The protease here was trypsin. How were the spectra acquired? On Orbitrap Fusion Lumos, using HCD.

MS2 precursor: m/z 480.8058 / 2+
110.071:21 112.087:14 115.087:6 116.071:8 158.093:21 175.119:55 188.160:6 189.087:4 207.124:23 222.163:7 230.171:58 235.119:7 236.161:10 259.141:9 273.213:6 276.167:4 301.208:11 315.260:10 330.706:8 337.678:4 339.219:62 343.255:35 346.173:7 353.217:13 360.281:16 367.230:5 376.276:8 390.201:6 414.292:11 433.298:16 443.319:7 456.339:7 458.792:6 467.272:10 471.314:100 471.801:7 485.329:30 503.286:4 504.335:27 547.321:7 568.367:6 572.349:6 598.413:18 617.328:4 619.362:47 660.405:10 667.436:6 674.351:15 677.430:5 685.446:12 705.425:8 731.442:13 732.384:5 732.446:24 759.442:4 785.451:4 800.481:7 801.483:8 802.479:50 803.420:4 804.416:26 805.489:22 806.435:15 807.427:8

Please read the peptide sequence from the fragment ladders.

The precursor appears at m/z 480.8058 with charge 2+; its neutral mass is 959.597 Da.

y ladder (C-terminus first), start = water + proton (19.018):
y1 175.119: +156.101 = R
y2 276.167: +101.048 = T
y(n) 547.321: +271.154 = a gap, left open
y(n) 660.405: +113.084 = L/I
Gap from the last y ion to MH+: 300.20 = A with the terminal +229.16

For the b series, read from the N-terminus and start from a proton (1.007):
b1 301.208: +300.201 = A with the terminal +229.16
b2 414.292: +113.084 = L/I
b3 485.329: +71.037 = A
b4 598.413: +113.084 = L/I
b5 685.446: +87.033 = S
Remaining mass between the last b ion and MH+ - H2O: 257.15 = maybe R + T; order not shown

Sequence matched: [TMT6plex]-AIALSTR (theoretical mass 959.597 Da). These steps cannot tell L from I.

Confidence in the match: very high
Peak identities:
112.087 → Imm-R-NH3
158.093 → y1-NH3
175.119 → y1
230.171 → tag ion
259.141 → y2-NH3
273.213 → a1
276.167 → y2
301.208 → b1
330.706 → y6²⁺
346.173 → y3-NH3
414.292 → b2
471.801 → precursor-H2O²⁺
485.329 → b3
547.321 → y5
598.413 → b4
660.405 → y6
667.436 → b5-H2O
685.446 → b5